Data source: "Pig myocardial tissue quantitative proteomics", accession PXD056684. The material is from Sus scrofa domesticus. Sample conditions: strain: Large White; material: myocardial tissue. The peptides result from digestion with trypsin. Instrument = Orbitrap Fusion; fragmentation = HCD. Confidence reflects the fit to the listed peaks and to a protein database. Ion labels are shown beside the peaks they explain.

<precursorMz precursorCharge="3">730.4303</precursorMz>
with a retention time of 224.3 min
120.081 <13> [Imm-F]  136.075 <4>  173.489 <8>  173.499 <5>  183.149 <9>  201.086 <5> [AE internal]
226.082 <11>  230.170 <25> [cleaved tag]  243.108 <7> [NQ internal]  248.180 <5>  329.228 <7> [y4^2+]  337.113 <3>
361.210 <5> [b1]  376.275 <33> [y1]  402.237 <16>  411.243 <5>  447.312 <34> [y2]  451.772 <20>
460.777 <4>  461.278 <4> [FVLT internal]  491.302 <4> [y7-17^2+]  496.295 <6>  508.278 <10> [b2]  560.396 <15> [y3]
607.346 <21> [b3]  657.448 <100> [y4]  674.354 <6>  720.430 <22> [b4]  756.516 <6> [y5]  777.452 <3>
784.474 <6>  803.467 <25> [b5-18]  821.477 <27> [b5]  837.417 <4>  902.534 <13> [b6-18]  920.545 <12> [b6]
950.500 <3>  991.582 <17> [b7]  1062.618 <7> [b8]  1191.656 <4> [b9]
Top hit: [TMT6plex]-MFVLTVAAENQVPLAK[TMT6plex] [confident, 99%]
Mass error: -0.2 ppm
Share of listed intensity explained: 78%
Cleavages seen: 14 of 15
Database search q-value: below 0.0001